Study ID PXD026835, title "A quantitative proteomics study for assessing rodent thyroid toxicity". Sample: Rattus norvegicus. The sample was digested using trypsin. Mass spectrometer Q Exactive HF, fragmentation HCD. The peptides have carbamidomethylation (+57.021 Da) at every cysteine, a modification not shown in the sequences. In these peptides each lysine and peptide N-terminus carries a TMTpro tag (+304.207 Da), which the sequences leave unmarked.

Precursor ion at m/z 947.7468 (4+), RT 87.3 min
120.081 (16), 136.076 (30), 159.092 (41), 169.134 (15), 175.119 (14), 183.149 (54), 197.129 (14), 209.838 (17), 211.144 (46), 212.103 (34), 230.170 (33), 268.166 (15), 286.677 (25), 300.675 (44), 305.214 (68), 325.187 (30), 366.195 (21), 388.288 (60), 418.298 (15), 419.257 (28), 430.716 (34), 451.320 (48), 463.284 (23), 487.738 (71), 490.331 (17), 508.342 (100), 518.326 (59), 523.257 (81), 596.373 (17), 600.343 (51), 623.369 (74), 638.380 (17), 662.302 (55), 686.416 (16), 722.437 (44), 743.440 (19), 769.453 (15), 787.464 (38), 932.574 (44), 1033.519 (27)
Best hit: GTHMENAYDFYKP[+15.9949]NLASEYPLVDGK - near certain
PTMs: oxidation on P13
Theoretical neutral mass: 3786.9385 Da
Matched intensity: 67%
From protein: Hydroxymethylglutaryl-CoA synthase, mitochondrial (Hmgcs2, P22791)
Location: 232-256
Organism: Rattus norvegicus
Order taken from the database: G1-T2, Y8-D9, F10-K12, P13-Y19, P20-L21
Peak assignments: 451.320 y1, 508.342 y2, 623.369 y3, 722.437 y4, 932.574 y6, 463.284 b2, 600.343 b3, 300.675 b3²⁺, 366.195 b4²⁺, 430.716 b5²⁺, 487.738 b6²⁺, 523.257 b7²⁺, 662.302 b9²⁺, 1033.519 b12²⁺, 490.331 y2-H2O, 183.149 int(PL-CO), 211.144 int(PL), 596.373 int(YK), 743.440 int(FYK), 120.081 Imm-F, 136.076 Imm-Y, 305.214 tag ion